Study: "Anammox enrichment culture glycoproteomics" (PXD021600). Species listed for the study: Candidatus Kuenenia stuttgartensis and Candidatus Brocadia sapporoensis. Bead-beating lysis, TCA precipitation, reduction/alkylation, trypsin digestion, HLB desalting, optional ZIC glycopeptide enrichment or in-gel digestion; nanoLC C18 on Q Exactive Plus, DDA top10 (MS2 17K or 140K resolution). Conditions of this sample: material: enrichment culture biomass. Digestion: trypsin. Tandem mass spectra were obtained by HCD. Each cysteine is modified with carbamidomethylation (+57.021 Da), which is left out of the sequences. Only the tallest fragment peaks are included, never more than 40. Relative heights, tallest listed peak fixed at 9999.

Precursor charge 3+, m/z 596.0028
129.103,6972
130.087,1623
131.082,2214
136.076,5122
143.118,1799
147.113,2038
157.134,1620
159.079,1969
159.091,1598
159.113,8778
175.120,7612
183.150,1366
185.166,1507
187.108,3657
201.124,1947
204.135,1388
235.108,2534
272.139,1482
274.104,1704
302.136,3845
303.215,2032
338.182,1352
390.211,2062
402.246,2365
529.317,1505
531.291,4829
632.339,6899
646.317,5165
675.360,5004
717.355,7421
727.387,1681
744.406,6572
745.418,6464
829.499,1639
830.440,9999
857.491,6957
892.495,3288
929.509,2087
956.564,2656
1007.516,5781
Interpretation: KGPVFTNIVLADEINR (confidence 0.99)
Precursor error: +4.5 ppm
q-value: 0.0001
Protein match: MoxR-like ATPase in aerotolerance operon (KsCSTR_19160, Q1Q2G9)
Protein positions: 106-121
Organism: Kuenenia stuttgartiensis
Interpreted peaks: {"y7": 830.440, "y1": 175.120, "y6": 717.355, "b8": 857.491, "b7": 744.406, "y5": 646.317, "y4": 531.291, "b9": 956.564, "y3": 402.246, "y8": 929.509, "b7-NH3": 727.387, "a8": 829.499, "b5": 529.317, "y2-NH3": 272.139}